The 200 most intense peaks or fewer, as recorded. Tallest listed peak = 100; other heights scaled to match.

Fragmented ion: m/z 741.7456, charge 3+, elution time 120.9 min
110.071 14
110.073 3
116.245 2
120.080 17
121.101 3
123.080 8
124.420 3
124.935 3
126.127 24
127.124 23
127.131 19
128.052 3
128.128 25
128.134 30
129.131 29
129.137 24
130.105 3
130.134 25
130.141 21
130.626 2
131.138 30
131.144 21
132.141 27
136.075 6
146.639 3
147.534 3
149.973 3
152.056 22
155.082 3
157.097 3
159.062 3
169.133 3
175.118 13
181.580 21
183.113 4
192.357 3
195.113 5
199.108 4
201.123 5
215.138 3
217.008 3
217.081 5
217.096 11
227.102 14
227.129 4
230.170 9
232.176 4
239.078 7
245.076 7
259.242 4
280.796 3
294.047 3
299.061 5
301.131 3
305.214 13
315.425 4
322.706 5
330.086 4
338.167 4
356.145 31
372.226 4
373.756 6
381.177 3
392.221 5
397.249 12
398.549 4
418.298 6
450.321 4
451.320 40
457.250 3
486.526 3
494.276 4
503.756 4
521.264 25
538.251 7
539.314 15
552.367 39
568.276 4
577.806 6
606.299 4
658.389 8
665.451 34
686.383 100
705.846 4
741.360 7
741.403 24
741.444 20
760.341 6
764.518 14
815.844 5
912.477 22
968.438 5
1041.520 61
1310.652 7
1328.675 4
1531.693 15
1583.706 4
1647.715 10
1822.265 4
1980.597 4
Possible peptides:
- (tmtpro)-SFFPEEISSMVLTK(tmtpro) (0.95)
PTMs: a TMTpro tag on the N-terminus and a TMTpro tag on K14; Chemical formula: C90[13C]14H165N17[15N]4O29S; Theoretical neutral mass: 2222.2154 Da; Share of listed intensity explained: 63%; Neutral mass: 2222.215 Da; Stretches of unproven order: S1-F2, P4-E5, I7-S9
Ion assignments: [(120.080, "F immonium"), (126.127, "tag reporter"), (127.124, "tag reporter"), (127.131, "tag reporter"), (128.128, "tag reporter"), (128.134, "tag reporter"), (129.131, "tag reporter"), (129.137, "tag reporter"), (130.134, "tag reporter"), (130.141, "tag reporter"), (131.138, "tag reporter"), (131.144, "tag reporter"), (132.141, "tag reporter"), (183.113, "int IS-H2O"), (199.108, "int PE-CO"), (201.123, "int IS"), (215.138, "int LT"), (227.102, "int PE"), (305.214, "tag ion"), (356.145, "int PEE"), (373.756, "y_4-H2O++"), (451.320, "y_1"), (539.314, "b_2"), (552.367, "y_2"), (658.389, "a_3"), (665.451, "y_3"), (686.383, "b_3"), (764.518, "y_4"), (912.477, "b_5"), (1041.520, "b_6"), (1310.652, "b_9-H2O"), (1328.675, "b_9")]

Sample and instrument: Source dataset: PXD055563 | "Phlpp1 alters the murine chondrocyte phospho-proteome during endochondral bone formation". The specimen is from Mus musculus. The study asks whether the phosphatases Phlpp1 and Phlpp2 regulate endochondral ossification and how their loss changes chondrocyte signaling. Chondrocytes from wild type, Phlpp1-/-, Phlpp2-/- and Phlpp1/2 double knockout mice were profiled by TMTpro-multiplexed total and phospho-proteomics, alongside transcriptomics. The digestion used trypsin. Analysis was carried out on Orbitrap Fusion Lumos.